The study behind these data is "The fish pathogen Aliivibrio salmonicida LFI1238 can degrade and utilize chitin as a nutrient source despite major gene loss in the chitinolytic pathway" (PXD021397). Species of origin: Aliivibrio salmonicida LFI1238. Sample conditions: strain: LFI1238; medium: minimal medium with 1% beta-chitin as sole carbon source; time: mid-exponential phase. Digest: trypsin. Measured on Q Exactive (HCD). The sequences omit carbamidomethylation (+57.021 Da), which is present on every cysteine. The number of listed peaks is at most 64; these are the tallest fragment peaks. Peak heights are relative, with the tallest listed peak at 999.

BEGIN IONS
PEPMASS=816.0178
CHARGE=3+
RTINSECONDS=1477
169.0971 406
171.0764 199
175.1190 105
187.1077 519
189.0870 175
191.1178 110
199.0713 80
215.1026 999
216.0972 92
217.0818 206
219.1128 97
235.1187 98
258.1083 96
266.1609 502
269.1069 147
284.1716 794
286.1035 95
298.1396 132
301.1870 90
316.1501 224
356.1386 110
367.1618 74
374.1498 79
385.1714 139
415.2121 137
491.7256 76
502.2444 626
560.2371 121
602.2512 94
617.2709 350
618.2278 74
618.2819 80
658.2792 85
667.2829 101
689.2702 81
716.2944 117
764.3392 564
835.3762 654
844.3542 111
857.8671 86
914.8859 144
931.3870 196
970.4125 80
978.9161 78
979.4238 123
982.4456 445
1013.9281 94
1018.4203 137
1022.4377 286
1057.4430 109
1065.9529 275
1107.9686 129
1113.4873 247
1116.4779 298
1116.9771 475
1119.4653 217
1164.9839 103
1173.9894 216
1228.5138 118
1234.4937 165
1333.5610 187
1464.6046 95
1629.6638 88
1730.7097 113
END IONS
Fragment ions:
  171.0764 int TS-H2O
  187.1077 a2
  189.0870 int TS
  191.1178 int FA-CO
  199.0713 int DT-H2O
  215.1026 b2
  216.0972 int SQ
  217.0818 int DT
  219.1128 int FA
  266.1609 y2-H2O
  269.1069 int MH
  284.1716 y2
  298.1396 b3-H2O
  316.1501 b3
  356.1386 int SMH
  385.1714 b4-H2O
  415.2121 y3
  491.7256 y8^2
  502.2444 y4
  617.2709 y5
  658.2792 b12-H2O^2
  667.2829 b12^2
  764.3392 y6
  835.3762 y7
  857.8671 y14^2
  914.8859 y15^2
  970.4125 y16-NH3^2
  978.9161 y16^2
  979.4238 y16^2 M+1
  982.4456 y8
  1013.9281 y17-NH3^2
  1022.4377 y17^2
  1057.4430 y18-NH3^2
  1065.9529 y18^2
  1107.9686 y19-NH3^2
  1113.4873 y9
  1116.4779 y19^2
  1116.9771 y19^2 M+1
  1164.9839 y20-H2O^2
  1173.9894 y20^2
  1228.5138 y10
  1333.5610 b12
  1464.6046 b13
Best hit: VDTSSQNSRNEDMFAFDSMHK
Match confidence: 99%
Close rivals: none
Mods: none
Calculated mass: 2445.0325 Da
Explained intensity: 80%
Cleavages seen: 16 of 20
Protein match: Outer membrane protein (VSAL_I1132, B6EJ86)
Organism: Aliivibrio salmonicida
Observed mass: 2445.032 Da
Termini: one end was not made by the enzyme
Order taken from the database: S8-E11, H20-K21